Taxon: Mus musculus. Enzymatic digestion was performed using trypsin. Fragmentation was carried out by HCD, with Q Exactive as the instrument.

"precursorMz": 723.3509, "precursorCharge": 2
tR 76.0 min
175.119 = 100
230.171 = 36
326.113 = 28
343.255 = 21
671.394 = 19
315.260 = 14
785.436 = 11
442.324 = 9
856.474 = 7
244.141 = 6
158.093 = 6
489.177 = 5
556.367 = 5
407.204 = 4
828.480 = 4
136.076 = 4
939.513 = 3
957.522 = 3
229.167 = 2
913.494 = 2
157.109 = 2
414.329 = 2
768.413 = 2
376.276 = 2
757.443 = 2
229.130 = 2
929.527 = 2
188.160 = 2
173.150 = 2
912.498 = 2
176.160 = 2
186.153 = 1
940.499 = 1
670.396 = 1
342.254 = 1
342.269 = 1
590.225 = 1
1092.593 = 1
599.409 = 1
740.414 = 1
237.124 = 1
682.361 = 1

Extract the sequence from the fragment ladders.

The precursor at m/z 723.3509 with charge 2+ has a neutral mass of 1444.687 Da.

y ladder, starting at 19.018 for water plus a proton, read from the C-terminus:
y1 175.119: +156.101 = R
y2 326.113: +150.994 = C(+47.98)
y3 489.177: +163.064 = Y
y4 590.225: +101.048 = T
Between the last y ion and the whole peptide (MH+): 855.47 = residues not identified by this step

Stepping through the b ions from the N-terminus, beginning from a proton (1.007):
b1 343.255: +342.248 = L/I with the terminal +229.16
b2 442.324: +99.069 = V
b3 556.367: +114.043 = N
b4 671.394: +115.027 = D
b5 785.436: +114.042 = N
b6 856.474: +71.038 = A
b7 957.522: +101.048 = T
Between the last b ion and the whole peptide (MH+ - H2O): 470.16 = residues not identified by this step

[+229.1629]-IVNDNATYC[+47.9847]R matches; calculated mass 1444.682 Da. These steps cannot tell L from I.

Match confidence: 0.90
Annotated peaks:
- 136.08: Y immonium
- 157.11: y1-H2O
- 158.09: y1-NH3
- 175.12: y1
- 230.17: intact tag
- 315.26: a1
- 326.11: y2
- 343.26: b1
- 414.33: a2
- 442.32: b2
- 489.18: y3
- 556.37: b3
- 590.23: y4
- 671.39: b4
- 757.44: a5
- 768.41: b5-NH3
- 785.44: b5
- 828.48: a6
- 856.47: b6
- 929.53: a7
- 939.51: b7-H2O
- 940.50: b7-NH3
- 957.52: b7